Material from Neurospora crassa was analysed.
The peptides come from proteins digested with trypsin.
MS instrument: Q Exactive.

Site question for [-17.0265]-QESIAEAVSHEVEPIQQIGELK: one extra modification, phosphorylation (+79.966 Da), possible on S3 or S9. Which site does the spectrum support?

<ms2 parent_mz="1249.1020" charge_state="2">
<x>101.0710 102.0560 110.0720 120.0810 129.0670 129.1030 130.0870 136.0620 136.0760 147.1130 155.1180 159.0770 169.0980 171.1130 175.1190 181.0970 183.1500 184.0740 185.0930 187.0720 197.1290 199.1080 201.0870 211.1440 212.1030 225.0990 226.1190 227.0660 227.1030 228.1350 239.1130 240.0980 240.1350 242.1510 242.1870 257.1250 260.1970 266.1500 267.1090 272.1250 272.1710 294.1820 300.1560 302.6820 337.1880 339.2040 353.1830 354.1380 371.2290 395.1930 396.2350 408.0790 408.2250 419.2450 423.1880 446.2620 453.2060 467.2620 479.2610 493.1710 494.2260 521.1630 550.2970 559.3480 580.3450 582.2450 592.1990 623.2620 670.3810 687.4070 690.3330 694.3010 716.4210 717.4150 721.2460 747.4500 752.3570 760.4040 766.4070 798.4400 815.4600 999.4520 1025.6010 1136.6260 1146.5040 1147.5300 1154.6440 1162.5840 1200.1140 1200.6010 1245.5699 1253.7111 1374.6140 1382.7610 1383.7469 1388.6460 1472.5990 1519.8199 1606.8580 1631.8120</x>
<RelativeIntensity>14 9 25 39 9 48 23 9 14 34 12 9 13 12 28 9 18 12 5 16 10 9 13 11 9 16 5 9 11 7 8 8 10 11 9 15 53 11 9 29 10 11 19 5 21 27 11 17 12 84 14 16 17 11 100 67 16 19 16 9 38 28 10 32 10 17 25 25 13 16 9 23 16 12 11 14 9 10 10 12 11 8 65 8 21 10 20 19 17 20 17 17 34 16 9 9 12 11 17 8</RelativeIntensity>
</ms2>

Site: S3. Peptide: [-17.0265]-QES[+79.9663]IAEAVSHEVEPIQQIGELK. There is a fit between b4 at 521.1630, b5 at 592.1990 and y14 at 1606.8580 and S3, and none between b4 at 521.1630, b5 at 592.1990 and y14 at 1606.8580 and S9.

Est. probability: 0.99
Assignments:
mz,ion
147.1130,y1
260.1970,y2
446.2620,y4
559.3480,y5
687.4070,y6
815.4600,y7
1025.6010,y9
1154.6440,y10
1253.7111,y11
1382.7610,y12
1519.8199,y13
760.4040,y13²⁺
1606.8580,y14
408.0790,b3
521.1630,b4
592.1990,b5
721.2460,b6
1472.5990,b13
129.1030,y1-H2O
130.0870,y1-NH3
242.1870,y2-H2O
371.2290,y3-H2O
670.3810,y6-NH3
798.4400,y7-NH3
1136.6260,y10-H2O
423.1880,b4-H3PO4
494.2260,b5-H3PO4
623.2620,b6-H3PO4
694.3010,b7-H3PO4
1146.5040,b11-H3PO4
1245.5699,b12-H3PO4
1374.6140,b13-H3PO4
493.1710,a4
1200.1140,parent-H3PO4²⁺
159.0770,int GE-CO
171.1130,int AV
183.1500,int PI-CO
187.0720,int GE
199.1080,int EP-CO
201.0870,int AE
211.1440,int PI
225.0990,int SH
227.1030,int EP
239.1130,int HE-CO
242.1510,int IQ
257.1250,int QQ
267.1090,int HE
272.1250,int AEA
300.1560,int EAV
339.2040,int PIQ
467.2620,int PIQQ
580.3450,int PIQQI
101.0710,Imm-Q
102.0560,Imm-E
110.0720,Imm-H